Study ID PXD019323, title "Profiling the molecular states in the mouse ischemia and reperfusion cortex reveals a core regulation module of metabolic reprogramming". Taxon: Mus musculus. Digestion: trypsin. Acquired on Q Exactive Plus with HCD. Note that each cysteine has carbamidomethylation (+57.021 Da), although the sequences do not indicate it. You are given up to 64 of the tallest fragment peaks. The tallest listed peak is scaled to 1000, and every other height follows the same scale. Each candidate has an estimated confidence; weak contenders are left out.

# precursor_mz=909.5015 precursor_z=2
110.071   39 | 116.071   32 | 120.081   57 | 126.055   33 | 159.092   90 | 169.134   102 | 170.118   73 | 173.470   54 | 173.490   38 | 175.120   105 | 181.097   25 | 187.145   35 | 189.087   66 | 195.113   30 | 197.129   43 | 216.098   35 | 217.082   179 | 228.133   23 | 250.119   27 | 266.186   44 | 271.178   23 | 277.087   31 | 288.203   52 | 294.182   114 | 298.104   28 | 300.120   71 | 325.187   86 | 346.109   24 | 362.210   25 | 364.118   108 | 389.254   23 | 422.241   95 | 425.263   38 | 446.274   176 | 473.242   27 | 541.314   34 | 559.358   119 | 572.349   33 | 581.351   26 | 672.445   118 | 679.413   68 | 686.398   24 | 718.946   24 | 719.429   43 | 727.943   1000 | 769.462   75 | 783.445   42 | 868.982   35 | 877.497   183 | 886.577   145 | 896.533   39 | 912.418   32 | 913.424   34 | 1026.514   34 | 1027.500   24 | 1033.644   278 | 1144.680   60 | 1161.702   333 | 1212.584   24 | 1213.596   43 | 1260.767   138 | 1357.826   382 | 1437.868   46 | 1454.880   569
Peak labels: 727.943 y12++, 1454.880 y12, 1357.826 y11, 1161.702 y9, 1033.644 y8, 877.497 p-CH4SO++, 217.082 b2, 446.274 y4, 886.577 y7, 1260.767 y10, 559.358 y5, 672.445 y6, 294.182 internal PPV, 364.118 b3, 175.120 y1, 169.134 internal PV-CO, 422.241 internal PPVQ, 325.187 internal PVQ, 300.120 b3-CH4SO, 679.413 y11++, 189.087 a2, 1144.680 y9-NH3, 120.081 imm(F), 288.203 y2, 197.129 internal PV, 719.429 y12-NH3++, 783.445 internal PPVQFK(hib), 572.349 y9-H2O++, 277.087 internal EM(ox), 195.113 internal PP, 581.351 y9++, 362.210 internal FK(hib), 346.109 b3-H2O, 228.133 internal VQ, 389.254 y3, 271.178 y2-NH3
Leading candidate: SEM(ox)PPVQFK(hib)LLGTLR - high, 90%
Modified residues: oxidation on M3 and hydroxyisobutyrylation on K9
Calculated mass: 1816.9757 Da
Error: +7.0 ppm
Bond coverage: 13 of 14
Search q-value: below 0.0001
Measured neutral mass: 1816.988 Da
Residues the ladder does not order: S1-E2